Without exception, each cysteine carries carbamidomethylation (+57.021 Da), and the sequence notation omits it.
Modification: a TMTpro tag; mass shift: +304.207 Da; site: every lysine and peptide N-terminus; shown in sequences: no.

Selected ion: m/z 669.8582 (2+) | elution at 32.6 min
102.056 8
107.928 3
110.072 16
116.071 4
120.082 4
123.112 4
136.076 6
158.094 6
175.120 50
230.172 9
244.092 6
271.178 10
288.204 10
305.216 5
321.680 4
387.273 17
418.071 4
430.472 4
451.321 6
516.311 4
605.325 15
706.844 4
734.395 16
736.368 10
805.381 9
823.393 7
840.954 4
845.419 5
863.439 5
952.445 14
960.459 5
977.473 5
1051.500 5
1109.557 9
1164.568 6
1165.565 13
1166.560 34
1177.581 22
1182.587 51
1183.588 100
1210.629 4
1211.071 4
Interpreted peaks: 175.120 [y(1)], 288.204 [y(2)], 387.273 [y(3)], 516.311 [y(4)], 734.395 [y(6)], 863.439 [y(7)], 977.473 [y(8)], 605.325 [b(3)], 736.368 [b(4)], 823.393 [b(5)], 952.445 [b(6)], 1051.500 [b(7)], 1164.568 [b(8)], 158.094 [y(1)-NH3], 271.178 [y(2)-NH3], 845.419 [y(7)-H2O], 960.459 [y(8)-NH3], 805.381 [b(5)-H2O], 102.056 [E immonium], 305.216 [tag ion]
Peptide matches: {"GNEMSEVLR": "99%"}
Monoisotopic mass: 1337.6934 Da; Precursor error: +6.3 ppm; Intensity explained: 40%; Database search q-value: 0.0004; Protein match: V-type proton ATPase catalytic subunit A (Atp6v1a, P50516); Protein positions: 281-289; Protein's organism: Mus musculus; Precursor neutral mass: 1337.702 Da

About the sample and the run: The analysed material came from Mus musculus. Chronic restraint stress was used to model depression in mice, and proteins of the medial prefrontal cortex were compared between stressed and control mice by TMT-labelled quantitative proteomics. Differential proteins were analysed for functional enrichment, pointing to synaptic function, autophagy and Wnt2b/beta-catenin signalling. Experimental condition: material: medial prefrontal cortex. Proteolytic enzyme: trypsin. The measurements were made on Orbitrap Fusion Lumos.